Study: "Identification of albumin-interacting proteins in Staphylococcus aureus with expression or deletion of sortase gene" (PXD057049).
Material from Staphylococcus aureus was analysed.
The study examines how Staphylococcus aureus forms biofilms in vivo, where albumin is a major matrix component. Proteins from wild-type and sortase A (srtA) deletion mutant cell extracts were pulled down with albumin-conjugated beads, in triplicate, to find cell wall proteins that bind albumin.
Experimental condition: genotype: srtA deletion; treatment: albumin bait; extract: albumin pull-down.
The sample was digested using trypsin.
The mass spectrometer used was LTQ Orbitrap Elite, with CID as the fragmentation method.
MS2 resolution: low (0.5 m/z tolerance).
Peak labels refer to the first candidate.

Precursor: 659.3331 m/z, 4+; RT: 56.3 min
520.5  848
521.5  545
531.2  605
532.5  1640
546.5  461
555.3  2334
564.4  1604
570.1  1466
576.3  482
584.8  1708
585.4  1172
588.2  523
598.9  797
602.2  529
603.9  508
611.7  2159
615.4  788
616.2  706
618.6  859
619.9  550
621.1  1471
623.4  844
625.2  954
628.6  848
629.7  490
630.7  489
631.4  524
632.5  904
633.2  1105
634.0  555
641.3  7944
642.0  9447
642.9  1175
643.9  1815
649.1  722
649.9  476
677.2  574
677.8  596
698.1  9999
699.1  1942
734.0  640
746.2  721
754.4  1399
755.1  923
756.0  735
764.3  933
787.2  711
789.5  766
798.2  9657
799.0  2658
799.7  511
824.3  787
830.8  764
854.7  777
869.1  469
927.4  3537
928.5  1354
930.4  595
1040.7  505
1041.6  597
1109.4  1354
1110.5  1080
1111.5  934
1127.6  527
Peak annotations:
641.3  y10²⁺
698.1  y11²⁺
754.4  y12²⁺
798.2  y13²⁺
532.5  y13³⁺
854.7  y14²⁺
764.3  b6
927.4  b7
1040.7  b8
1127.6  b9
621.1  b10²⁺
869.1  b14²⁺
928.5  b7 13C
Call: M(ox)PC(pam)TEDYLSLILNRLC(cam)VLHEK (medium, 70%)
Neutral mass: 2633.303 Da